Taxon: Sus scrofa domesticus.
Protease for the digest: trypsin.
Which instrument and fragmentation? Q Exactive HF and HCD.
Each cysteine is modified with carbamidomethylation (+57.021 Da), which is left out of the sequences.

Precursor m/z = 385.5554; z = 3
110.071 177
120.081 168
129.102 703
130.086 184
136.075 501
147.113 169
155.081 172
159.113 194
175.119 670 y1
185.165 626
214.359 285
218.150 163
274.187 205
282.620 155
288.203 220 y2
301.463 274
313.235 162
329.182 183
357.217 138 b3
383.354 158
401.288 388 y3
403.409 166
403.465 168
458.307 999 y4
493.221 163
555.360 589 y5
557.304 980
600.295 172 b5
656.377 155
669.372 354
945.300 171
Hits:
- KVEQDPGLLR, high
Chemical formula: C50H87N15O16
Monoisotopic mass: 1153.6455 Da
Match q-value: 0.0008
Order not shown by the fragments: K1-E3, Q4-D5